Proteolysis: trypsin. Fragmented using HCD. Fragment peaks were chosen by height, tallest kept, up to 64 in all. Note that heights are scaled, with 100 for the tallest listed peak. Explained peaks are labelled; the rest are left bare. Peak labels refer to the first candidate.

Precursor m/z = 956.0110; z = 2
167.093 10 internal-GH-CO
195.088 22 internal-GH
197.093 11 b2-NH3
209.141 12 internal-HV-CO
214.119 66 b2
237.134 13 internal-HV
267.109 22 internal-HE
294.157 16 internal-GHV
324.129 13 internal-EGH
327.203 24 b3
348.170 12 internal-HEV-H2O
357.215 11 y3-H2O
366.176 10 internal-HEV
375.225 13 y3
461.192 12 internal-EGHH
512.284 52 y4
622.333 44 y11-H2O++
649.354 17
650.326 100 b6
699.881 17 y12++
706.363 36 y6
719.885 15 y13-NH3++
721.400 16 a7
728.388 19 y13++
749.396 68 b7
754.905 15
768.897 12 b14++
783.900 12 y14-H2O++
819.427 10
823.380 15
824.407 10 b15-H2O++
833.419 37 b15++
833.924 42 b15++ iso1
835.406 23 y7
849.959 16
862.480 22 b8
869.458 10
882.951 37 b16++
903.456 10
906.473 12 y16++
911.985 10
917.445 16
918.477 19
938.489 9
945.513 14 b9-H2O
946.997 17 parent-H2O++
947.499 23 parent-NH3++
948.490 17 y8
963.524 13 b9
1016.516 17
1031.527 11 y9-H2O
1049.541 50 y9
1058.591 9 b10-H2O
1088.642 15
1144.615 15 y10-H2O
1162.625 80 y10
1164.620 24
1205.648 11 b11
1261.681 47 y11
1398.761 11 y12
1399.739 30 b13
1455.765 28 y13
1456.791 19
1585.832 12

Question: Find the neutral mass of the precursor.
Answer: Result 1910.007 Da; calc: (m/z − 1.00728) × 2.

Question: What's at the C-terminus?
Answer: K (lysine).

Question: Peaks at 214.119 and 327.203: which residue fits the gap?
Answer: They sit 113.084 apart, and that matches leucine or isoleucine (L/I) (residue mass 113.084).

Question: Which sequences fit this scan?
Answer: VNLEGHVLTIEGHHEVK
Probability correct: 99%

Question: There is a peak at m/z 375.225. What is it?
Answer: Peak m/z 375.225 -> y3: the last 3 residues (EVK), charge 1+.

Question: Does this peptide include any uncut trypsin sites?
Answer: Zero.